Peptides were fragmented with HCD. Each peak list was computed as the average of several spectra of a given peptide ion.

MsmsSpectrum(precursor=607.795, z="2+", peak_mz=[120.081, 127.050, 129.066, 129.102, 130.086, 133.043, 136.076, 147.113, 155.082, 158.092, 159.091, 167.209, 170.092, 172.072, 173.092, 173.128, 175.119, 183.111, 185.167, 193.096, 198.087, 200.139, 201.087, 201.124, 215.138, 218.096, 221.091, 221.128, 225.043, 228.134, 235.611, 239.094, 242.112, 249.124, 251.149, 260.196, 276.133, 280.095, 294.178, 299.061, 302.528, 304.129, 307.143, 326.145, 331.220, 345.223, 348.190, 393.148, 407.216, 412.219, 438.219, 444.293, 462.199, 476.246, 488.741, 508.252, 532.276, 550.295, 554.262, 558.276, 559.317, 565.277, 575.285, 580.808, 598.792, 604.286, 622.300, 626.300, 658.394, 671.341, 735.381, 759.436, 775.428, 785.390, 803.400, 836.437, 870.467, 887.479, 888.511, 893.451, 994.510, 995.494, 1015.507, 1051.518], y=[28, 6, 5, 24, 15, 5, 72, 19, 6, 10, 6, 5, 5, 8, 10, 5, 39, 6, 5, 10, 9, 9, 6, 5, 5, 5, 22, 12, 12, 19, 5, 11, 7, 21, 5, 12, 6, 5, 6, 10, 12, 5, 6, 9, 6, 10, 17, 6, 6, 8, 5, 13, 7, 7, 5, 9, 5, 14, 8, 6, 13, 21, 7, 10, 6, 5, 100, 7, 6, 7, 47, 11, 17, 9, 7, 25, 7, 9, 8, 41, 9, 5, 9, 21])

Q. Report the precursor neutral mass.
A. Taking the proton mass 1.00728 off the m/z and then multiplying by 2 gives 1213.575 Da.

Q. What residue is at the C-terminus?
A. Residue: arginine (R).

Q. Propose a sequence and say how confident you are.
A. YGTGTLGGTMTR
Assignment confidence: 99%
Lower-ranked matches: none in contention

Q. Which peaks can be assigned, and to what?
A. y6 = 622.300 | immonium Y = 136.076 | y7 = 735.381 | y9 = 893.451 | y1 = 175.119 | y8 = 836.437 | b2 = 221.091 | y5 = 565.277 | y11 = 1051.518 | LGG internal = 228.134 | a2 = 193.096 | y1-NH3 = 158.092 | y10 = 994.510 | y4 = 508.252 | b6-H2O = 575.285 | b5-H2O = 462.199 | precursor-H2O++ = 598.792 | y3 = 407.216 | TL internal = 215.138 | y10-H2O++ = 488.741 | y6-H2O = 604.286 | b3-H2O = 304.129 | y9-H2O++ = 438.219

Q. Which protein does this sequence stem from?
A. Dimethyl sulfoxide reductase DmsA (dmsA, P18775), residues 167 to 178.

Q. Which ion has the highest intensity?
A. For m/z 622.300, the assignment is y6: the last 6 residues (GGTMTR), charge 1+.

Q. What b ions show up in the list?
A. b2.